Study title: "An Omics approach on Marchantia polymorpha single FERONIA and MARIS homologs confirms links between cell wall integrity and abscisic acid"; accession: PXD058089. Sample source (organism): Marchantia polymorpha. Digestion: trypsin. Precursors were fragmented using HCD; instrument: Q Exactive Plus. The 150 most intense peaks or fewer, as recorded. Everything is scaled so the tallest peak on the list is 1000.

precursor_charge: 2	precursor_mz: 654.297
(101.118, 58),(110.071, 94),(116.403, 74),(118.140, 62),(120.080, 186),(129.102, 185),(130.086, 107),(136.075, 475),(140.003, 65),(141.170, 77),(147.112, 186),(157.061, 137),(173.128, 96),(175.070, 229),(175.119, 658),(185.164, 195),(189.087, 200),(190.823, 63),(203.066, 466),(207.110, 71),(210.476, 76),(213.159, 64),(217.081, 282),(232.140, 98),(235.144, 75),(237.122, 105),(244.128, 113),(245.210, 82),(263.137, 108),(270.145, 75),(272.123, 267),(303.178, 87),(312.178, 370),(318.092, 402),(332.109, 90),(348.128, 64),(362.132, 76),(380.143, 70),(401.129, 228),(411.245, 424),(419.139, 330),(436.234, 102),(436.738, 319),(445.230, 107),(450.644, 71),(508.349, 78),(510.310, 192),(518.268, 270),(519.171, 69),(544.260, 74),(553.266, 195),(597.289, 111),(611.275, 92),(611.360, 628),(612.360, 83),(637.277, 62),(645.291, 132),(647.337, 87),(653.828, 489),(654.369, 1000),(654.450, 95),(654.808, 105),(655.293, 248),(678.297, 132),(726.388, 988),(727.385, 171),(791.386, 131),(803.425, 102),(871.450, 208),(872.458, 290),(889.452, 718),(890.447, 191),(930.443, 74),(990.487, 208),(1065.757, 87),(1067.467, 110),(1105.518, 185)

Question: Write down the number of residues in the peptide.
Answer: The peptide has 11 residues.

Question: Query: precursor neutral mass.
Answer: With 1.00728 as the proton mass, (m/z − 1.00728) × 2 = 1306.579 Da.

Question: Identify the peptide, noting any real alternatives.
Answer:
1) SDDTYDTVVHR - firm, 99%

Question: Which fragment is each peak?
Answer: 175.12 is y1 | 312.18 is y2 | 411.25 is y3 | 510.31 is y4 | 611.36 is y5 | 726.39 is y6 | 889.45 is y7 | 445.23 is y7^2 | 1105.52 is y9 | 553.27 is y9^2 | 203.07 is b2 | 318.09 is b3 | 419.14 is b4 | 544.26 is y9-18^2 | 401.13 is b4-18 | 175.07 is a2 | 645.29 is precursor-18^2 | 189.09 is DT-28 internal | 217.08 is DT internal | 332.11 is DDT internal | 362.13 is DTY-18 internal | 380.14 is DTY internal | 110.07 is imm(H) | 136.08 is imm(Y) | 612.36 is y5 isotope | 890.45 is y7 isotope

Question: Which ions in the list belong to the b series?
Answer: b2, b3 and b4.

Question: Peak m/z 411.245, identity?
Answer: m/z 411.245, ion y3, the last 3 residues (VHR), charge 1+.

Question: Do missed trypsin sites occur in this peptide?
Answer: It has none.

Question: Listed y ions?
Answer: y1, y2, y3, y4, y5, y6, y7 and y9.